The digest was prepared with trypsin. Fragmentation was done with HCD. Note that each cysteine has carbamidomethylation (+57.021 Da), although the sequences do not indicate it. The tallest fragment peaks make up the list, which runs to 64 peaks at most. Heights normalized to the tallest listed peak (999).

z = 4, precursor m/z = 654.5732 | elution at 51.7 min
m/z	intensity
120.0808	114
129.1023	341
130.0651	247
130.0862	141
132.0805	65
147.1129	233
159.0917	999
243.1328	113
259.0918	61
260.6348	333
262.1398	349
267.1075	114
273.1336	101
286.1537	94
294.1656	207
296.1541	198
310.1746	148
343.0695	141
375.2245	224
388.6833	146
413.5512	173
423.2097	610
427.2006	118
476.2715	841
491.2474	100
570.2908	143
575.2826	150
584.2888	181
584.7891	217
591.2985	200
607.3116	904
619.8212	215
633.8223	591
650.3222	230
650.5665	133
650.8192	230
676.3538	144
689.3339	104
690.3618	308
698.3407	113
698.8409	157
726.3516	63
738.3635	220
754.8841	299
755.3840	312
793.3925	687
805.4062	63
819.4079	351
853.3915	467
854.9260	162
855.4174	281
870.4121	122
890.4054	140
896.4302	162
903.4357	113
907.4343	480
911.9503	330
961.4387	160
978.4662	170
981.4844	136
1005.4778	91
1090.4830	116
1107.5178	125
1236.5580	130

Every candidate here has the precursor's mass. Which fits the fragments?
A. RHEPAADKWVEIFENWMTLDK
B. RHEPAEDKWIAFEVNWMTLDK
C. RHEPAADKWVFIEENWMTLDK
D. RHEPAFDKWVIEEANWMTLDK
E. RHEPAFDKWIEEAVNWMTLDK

D
The counts of b and y ions that match are 15 for A, 17 for B, 15 for C, 28 for D and 22 for E.

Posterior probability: 0.99
What each peak is:
  147.1129 y1
  262.1398 y2
  375.2245 y3
  476.2715 y4
  607.3116 y5
  793.3925 y6
  907.4343 y7
  978.4662 y8
  1107.5178 y9
  1236.5580 y10
  294.1656 b2
  423.2097 b3
  260.6348 b4^2
  591.2985 b5
  296.1541 b5^2
  738.3635 b6
  853.3915 b7
  427.2006 b7^2
  981.4844 b8
  491.2474 b8^2
  584.2888 b9^2
  633.8223 b10^2
  690.3618 b11^2
  754.8841 b12^2
  819.4079 b13^2
  854.9260 b14^2
  570.2908 b14^3
  911.9503 b15^2
  129.1023 y1-H2O
  130.0862 y1-NH3
  388.6833 y6-NH3^2
  890.4054 y7-NH3
  961.4387 y8-NH3
  1090.4830 y9-NH3
  575.2826 b9-H2O^2
  903.4357 b15-NH3^2
  650.3222 prec-NH3^4
  243.1328 internal IE
  259.0918 internal EE
  267.1075 internal HE
  286.1537 internal WV
  120.0808 immonium F
  159.0917 immonium W
  584.7891 b9^2 isotope
  755.3840 b12^2 isotope